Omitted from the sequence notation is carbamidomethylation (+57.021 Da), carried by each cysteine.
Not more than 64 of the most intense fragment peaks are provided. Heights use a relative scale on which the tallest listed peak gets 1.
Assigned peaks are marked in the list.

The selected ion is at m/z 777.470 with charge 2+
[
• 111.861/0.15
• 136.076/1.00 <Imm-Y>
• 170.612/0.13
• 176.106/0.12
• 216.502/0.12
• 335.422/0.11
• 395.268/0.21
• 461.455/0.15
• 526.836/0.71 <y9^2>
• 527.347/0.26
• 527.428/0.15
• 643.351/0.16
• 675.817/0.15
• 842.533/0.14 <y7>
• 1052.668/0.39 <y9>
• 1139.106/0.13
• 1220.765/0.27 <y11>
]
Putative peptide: GLYPAPLKIIDAVK[+56.0262], outside chance, 25%; else GLYPAPLK[+56.0262]IIDAVK, outside chance, 15%; else something unlisted, uncertain, 60%
The doubt is over which residue is modified.
Precursor neutral mass: 1552.925 Da

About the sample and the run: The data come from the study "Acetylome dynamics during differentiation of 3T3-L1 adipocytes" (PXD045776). The analysed material came from Mus musculus. Sample details: strain: 3T3-L1; material: differentiating adipocyte cells; extract: acetyl-lysine peptide immunoaffinity enrichment. Protease for the digest: trypsin. Which instrument? Q Exactive HF.